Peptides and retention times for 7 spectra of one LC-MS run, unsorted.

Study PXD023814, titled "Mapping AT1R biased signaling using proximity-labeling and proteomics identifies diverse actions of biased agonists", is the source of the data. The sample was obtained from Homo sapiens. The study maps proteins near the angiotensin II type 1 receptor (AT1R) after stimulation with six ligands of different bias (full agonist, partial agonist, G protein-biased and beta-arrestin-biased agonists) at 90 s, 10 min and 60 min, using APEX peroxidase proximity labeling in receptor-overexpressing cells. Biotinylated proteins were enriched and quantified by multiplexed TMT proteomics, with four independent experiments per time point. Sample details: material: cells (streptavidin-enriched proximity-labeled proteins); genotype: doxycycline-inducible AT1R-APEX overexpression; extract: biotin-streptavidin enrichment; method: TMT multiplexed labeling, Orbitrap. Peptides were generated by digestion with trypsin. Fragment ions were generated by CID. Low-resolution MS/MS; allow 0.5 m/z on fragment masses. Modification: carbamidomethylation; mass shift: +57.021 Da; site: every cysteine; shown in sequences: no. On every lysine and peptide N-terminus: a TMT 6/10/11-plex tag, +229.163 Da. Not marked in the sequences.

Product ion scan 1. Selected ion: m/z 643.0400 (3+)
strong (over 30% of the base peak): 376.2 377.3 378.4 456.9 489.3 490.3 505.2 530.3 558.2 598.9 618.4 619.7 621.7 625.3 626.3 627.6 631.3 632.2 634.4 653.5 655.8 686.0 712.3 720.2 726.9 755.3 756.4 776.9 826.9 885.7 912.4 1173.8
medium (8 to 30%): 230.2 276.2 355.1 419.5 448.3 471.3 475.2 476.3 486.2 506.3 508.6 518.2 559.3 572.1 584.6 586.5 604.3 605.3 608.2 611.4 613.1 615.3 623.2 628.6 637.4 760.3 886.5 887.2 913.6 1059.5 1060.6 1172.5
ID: QISPQEFIHELK, near certain
Interpreted peaks: y1 (376.2), y2 (489.3), y3 (618.4), y4 (755.3), y4 2+ (378.4), y6 2+ (508.6), b2 (471.3), b3 (558.2), b6 (912.4), b6 2+ (456.9), b7 (1059.5), b8 (1172.5), b9 2+ (655.8), a3 or b7 2+ (530.3), y1 M+1 (377.3), y2 M+1 (490.3), y4 M+1 (756.4)
Eluted at 67.4 min

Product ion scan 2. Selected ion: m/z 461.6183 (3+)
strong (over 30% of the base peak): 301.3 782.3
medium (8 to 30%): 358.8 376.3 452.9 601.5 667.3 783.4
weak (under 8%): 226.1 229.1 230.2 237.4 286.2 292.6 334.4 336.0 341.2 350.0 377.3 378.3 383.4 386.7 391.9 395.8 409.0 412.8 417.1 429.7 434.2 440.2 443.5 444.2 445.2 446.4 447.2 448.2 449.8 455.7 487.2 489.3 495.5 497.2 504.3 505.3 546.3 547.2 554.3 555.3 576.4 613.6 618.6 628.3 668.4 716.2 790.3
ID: GPLGIDPQK, near certain
Interpreted peaks: y1 (376.3), y3 (601.5), y3 2+ (301.3), y4 2+ (358.8), b3 (497.2), b4 (554.3), b5 (667.3), b5 2+ (334.4), b6 (782.3), b6 2+ (391.9), b7 2+ (440.2), y1 M+1 (377.3), b4 M+1 (555.3), b5 M+1 (668.4), b6 M+1 (783.4)
Eluted at 37.1 min

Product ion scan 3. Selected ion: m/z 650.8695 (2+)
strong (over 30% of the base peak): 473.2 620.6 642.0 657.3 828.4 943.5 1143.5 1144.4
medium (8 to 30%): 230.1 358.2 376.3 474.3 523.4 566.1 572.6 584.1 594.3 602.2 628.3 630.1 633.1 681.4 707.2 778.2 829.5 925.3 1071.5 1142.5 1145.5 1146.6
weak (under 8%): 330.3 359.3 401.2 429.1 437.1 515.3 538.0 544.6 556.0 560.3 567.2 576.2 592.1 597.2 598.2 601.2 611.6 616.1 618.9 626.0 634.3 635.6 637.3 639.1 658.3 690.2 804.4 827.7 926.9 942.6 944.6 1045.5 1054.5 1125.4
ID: QDFSAFK, near certain
Interpreted peaks: y1 (376.3), y2 (523.4), y3 (594.3), y4 (681.4), y5 (828.4), y6 (943.5), b1 (358.2), b2 (473.2), b4 (707.2), b5 (778.2), y3-H2O (576.2), b3-H2O (602.2), b4-NH3 (690.2), a1 (330.3), precursor-H2O 2+ (642.0), b2 M+1 (474.3), y5 M+1 (829.5), y6 M+1 (944.6)
Eluted at 36.7 min

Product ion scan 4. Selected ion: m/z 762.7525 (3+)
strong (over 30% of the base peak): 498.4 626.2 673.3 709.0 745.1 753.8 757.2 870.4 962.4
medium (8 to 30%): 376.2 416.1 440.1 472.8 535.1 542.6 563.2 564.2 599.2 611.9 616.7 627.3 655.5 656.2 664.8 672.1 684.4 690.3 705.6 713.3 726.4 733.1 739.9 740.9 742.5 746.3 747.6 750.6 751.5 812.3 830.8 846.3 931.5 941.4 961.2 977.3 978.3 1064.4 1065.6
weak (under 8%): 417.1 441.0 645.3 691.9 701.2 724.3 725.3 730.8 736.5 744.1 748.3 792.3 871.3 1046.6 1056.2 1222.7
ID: SAEEVTMSPAIAIMQPILR, near certain
Interpreted peaks: y5 (626.2), y6 (757.2), y7 (870.4), y8 (941.4), y10 2+ (563.2), y11 (1222.7), y11 2+ (611.9), y12 2+ (655.5), b5 (745.1), b6 (846.3), b7 (977.3), b8 (1064.4), b10 2+ (616.7), b11 2+ (673.3), b12 2+ (709.0), b14 2+ (830.8), y5 M+1 (627.3), y7 M+1 (871.3), b7 M+1 (978.3)
Eluted at 89.3 min

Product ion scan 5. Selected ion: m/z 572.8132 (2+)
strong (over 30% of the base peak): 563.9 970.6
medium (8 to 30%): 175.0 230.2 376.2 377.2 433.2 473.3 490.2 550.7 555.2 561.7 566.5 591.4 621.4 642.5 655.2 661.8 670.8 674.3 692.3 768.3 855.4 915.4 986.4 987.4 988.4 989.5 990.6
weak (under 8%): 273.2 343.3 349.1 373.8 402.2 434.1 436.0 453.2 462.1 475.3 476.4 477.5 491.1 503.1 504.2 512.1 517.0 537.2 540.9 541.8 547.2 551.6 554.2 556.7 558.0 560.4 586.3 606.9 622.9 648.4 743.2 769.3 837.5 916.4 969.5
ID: FLTTYDR, near certain
Interpreted peaks: y1 (175.0), y3 (453.2), y4 (554.2), y5 (655.2), y6 (768.3), b1 (377.2), b2 (490.2), b3 (591.4), b4 (692.3), b5 (855.4), b6 (970.6), y2-NH3 (273.2), y4-NH3 (537.2), b4-H2O (674.3), b5-H2O (837.5), a1 (349.1), precursor-H2O 2+ (563.9), b2 M+1 (491.1), y6 M+1 (769.3)
Eluted at 29.8 min

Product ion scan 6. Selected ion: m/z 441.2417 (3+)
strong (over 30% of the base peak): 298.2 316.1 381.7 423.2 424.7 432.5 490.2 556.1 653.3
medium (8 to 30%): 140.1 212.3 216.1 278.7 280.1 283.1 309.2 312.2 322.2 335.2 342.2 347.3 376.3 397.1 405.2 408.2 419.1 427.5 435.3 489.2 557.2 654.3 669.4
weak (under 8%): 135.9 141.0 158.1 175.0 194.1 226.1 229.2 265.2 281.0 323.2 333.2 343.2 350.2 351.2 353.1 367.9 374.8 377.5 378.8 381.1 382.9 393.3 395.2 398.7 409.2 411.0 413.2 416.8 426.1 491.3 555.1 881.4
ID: LFYLDEHR, near certain
Interpreted peaks: y1 (175.0), y2 (312.2), y4 (556.1), y4 2+ (278.7), y5 (669.4), y5 2+ (335.2), y6 2+ (416.8), b3 (653.3), b5 (881.4), y1-NH3 (158.1), y3-H2O (423.2), b5-H2O 2+ (432.5), b2 or y7 2+ (490.2), precursor-H2O 3+ (435.3), Imm-Y (135.9), y4 M+1 (557.2), b3 M+1 (654.3)
Eluted at 39.9 min

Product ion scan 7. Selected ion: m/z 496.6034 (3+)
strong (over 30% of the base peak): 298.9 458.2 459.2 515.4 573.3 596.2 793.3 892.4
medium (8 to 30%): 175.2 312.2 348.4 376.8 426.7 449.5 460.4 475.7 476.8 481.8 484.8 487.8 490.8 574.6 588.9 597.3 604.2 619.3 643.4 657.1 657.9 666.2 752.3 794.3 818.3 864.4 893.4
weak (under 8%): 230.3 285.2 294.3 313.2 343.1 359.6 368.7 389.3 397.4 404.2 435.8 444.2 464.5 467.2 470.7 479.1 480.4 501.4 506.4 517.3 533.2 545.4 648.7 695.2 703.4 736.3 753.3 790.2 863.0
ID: LTEYGVHFHR, near certain
Interpreted peaks: y1 (175.2), y2 (312.2), y3 (459.2), y3 2+ (230.3), y4 (596.2), y4 2+ (298.9), y5 (695.2), y5 2+ (348.4), y6 (752.3), y6 2+ (376.8), y7 2+ (458.2), b1 (343.1), b2 (444.2), b4 (736.3), b5 (793.3), b6 (892.4), b7 2+ (515.4), b8 2+ (588.9), b9 2+ (657.1), a3 (545.4), b3 or y9 2+ (573.3), precursor-H2O 3+ (490.8), y4 M+1 (597.3), y6 M+1 (753.3), b5 M+1 (794.3), b6 M+1 (893.4)
Eluted at 24.8 min